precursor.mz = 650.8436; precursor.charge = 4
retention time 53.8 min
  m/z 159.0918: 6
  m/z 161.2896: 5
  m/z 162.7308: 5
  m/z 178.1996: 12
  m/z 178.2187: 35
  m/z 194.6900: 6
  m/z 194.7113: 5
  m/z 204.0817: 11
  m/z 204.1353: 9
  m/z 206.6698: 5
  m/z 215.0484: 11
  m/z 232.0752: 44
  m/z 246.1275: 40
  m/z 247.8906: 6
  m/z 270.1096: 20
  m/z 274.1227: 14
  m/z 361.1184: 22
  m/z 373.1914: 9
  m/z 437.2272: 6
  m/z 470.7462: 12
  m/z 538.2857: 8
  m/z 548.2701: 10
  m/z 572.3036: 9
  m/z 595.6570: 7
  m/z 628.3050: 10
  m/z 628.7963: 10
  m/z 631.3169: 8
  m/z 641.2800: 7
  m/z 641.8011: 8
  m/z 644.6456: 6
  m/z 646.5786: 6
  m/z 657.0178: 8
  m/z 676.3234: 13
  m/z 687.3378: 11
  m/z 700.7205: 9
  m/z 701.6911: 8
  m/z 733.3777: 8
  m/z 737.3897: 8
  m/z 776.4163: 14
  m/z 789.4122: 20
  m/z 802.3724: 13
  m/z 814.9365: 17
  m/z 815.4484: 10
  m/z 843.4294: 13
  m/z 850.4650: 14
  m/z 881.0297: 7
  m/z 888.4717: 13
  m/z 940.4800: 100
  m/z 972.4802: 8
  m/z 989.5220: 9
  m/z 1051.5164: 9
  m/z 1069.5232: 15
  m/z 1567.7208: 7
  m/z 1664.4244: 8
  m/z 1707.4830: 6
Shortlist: {"C[Carbamidomethyl]LVEKGDVAFVKHQTVLQNTEGK": "very high"}
Calculated monoisotopic mass: 2599.3428 Da | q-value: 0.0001 | Protein: Serotransferrin (TF, F7DHR8) | Taxon: Macaca mulatta | Neutral mass: 2599.345 Da
Peak labels: 204.1353 = y2 | 246.1275 = a2 | 274.1227 = b2 | 373.1914 = b3 | 548.2701 = y5 | 646.5786 = parent-NH3 4+ | 676.3234 = y6 | 687.3378 = b6 | 733.3777 = b13-H2O 2+ | 776.4163 = y21 3+ | 789.4122 = y7 | 802.3724 = b7 | 814.9365 = y14 2+ | 850.4650 = y15 2+ | 888.4717 = y8 | 972.4802 = b9 | 989.5220 = y9
Likely also present: AC[Carbamidomethyl]EPGVDYVYK (2+), giving 232.0752 = b2 | 361.1184 = b3 | 572.3036 = y4 | 843.4294 = y7 | 940.4800 = y8 | 1069.5232 = y9

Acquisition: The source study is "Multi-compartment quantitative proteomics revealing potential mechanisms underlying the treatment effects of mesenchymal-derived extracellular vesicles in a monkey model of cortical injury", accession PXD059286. Taxonomy: Macaca mulatta. Conditions of this sample: material: depleted plasma; health: cortical injury of primary motor cortex; time: 14 days after injury (before second infusion). Proteins were proteolysed with trypsin. For these measurements the instrument was Orbitrap Fusion Lumos and fragmentation was done by HCD.